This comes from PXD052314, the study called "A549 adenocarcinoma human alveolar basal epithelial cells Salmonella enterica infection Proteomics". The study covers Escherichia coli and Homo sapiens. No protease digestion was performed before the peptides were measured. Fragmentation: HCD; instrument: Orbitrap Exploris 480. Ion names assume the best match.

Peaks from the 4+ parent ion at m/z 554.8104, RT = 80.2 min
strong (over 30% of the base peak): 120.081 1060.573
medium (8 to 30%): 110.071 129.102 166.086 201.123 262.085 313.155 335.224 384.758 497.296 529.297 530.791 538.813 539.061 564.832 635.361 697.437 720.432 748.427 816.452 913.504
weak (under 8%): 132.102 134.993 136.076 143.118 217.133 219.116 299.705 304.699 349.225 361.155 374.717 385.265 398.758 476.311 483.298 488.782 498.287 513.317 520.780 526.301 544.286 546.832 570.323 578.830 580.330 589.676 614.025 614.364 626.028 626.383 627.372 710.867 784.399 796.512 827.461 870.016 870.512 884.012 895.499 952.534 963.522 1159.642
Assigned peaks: 110.07 -> imm(H); 120.08 -> imm(F); 166.09 -> y(1); 201.12 -> a(2); 262.09 -> internal NM(ox); 304.70 -> b(5)-H2O++; 313.16 -> y(2); 349.23 -> b(6)++; 361.16 -> internal VNM(ox); 398.76 -> b(7)++; 513.32 -> b(4); 520.78 -> b(9)-NH3++; 529.30 -> b(9)++; 530.79 -> y(8)++; 538.81 -> parent-CH4SO++++; 539.06 -> parent-CH4SO++++ M+1; 570.32 -> b(10)-NH3++; 578.83 -> b(10)++; 580.33 -> y(9)++; 589.68 -> b(15)+++; 635.36 -> b(16)+++; 697.44 -> b(6); 710.87 -> y(11)++; 748.43 -> internal PFPRLH; 796.51 -> b(7); 816.45 -> y(6); 827.46 -> b(14)++; 884.01 -> b(15)++; 952.53 -> b(16)++; 963.52 -> y(7); 1060.57 -> y(8); 1159.64 -> y(9)
Candidates, best first: {"DLRKLAVNM(ox)VPFPRLHFF": "99%"}
Mods: oxidation on M9
Theoretical neutral mass: 2215.2088 Da
Mass error: +1.6 ppm
Cleavages seen: 11 of 17
Order not fixed by the main ion series: D1-K4, L5-A6, N8-M9, P13-R14